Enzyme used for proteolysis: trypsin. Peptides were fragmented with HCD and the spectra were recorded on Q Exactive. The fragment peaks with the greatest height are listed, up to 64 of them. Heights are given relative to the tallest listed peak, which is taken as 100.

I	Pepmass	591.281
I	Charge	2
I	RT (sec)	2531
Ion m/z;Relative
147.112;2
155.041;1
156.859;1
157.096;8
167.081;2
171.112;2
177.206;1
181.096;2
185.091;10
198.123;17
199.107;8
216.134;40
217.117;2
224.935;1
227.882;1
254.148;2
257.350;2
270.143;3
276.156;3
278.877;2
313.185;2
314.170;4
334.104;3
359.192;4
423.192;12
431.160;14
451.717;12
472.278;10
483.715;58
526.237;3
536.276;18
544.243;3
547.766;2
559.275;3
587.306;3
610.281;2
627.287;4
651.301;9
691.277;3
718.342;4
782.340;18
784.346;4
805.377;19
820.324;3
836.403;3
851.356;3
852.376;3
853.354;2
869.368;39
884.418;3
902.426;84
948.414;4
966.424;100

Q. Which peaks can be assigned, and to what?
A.
m/z 966.424: y8
m/z 902.426: y8-CH4SO
m/z 483.715: y8^2+
m/z 216.134: b2
m/z 869.368: y7
m/z 805.377: y7-CH4SO
m/z 782.340: y6
m/z 536.276: y4
m/z 198.123: b2-H2O
m/z 431.160: int(PSMD)
m/z 423.192: y3
m/z 451.717: y8-CH4SO^2+
m/z 185.091: int(PS)
m/z 472.278: y4-CH4SO
m/z 651.301: y5
m/z 157.096: int(PS-CO)
m/z 199.107: b2-NH3
m/z 359.192: y3-CH4SO
m/z 718.342: y6-CH4SO
m/z 948.414: y8-H2O
m/z 851.356: y7-H2O
m/z 691.277: int(PSMDLM(ox))
m/z 544.243: int(PSMDL)
m/z 587.306: y5-CH4SO
m/z 334.104: int(SMD)
m/z 276.156: y2
m/z 313.185: b3
m/z 167.081: int(PS-H2O)
m/z 147.112: y1
m/z 547.766: y9^2+

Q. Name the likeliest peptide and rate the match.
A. SKPSMDLM(ox)EK 0.99

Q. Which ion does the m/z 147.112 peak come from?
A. m/z 147.112 is due to y1, that is, the last residue (K), charge 1+.

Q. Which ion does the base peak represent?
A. Identity of m/z 966.424: y8 - the last 8 residues (PSMDLMEK), charge 1+.

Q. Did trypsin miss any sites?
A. No missed sites.

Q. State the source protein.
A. McrA (mcrA, G3EKH7, Methanomassiliicoccus luminyensis), residues 39 to 48.